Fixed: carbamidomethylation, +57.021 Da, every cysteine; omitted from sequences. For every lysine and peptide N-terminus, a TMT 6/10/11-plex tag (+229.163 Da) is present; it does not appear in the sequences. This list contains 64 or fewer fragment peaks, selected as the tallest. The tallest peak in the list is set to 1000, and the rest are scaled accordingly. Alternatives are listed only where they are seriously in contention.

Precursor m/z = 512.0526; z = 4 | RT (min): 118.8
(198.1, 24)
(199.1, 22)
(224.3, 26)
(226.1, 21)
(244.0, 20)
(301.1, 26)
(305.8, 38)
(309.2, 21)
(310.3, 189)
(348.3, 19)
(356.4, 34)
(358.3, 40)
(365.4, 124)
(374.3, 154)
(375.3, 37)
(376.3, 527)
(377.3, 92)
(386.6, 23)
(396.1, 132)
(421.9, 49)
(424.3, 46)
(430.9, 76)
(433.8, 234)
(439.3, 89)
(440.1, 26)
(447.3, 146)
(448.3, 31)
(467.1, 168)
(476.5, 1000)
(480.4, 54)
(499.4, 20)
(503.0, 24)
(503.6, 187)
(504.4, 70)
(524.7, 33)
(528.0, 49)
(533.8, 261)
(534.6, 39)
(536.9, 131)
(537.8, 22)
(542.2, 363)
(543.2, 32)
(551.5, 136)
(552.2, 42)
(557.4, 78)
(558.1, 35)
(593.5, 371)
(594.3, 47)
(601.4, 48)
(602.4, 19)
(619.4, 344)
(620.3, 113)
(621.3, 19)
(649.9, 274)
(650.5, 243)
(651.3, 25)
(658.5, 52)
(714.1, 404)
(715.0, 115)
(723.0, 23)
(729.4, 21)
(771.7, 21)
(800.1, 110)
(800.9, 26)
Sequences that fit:
1. GHADIVHLLLQN[Deamidated]GAK: firm
Formula: C86[13C]8H155N23[15N]2O25 | Calculated mass: 2044.1835 Da | Mass error: -1.1 ppm | Backbone bonds with an ion: 8 of 14 | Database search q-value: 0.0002 | From protein: Kinase D-interacting substrate of 220 kDa (KIDINS220, Q9ULH0) | Residues: 148-162 | Order not fixed by the main ion series: G1-H2, A3-H7, N12-G13
Peaks accounted for:
  476.5 b11^3+
  376.3 y1
  714.1 b11^2+
  593.5 b9^2+
  619.4 y4
  649.9 b10^2+
  533.8 b13^3+
  433.8 b10^3+
  310.3 y4^2+
  374.3 y5^2+
  447.3 y2
  396.1 b9^3+ or a2
  536.9 b8^2+
  620.3 y4 M+1
  800.1 b13^2+
  377.3 y1 M+1
  480.4 b7^2+
  601.4 y4-H2O
  424.3 b2
  448.3 y2 M+1
  602.4 y4-H2O M+1

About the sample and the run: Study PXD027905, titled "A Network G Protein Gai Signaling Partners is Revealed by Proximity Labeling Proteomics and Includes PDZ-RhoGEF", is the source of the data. Derived from Homo sapiens. Peptides were generated by digestion with trypsin. MS instrument: Orbitrap Fusion | fragmentation: CID. Expect fragment mass errors of up to 0.5 m/z.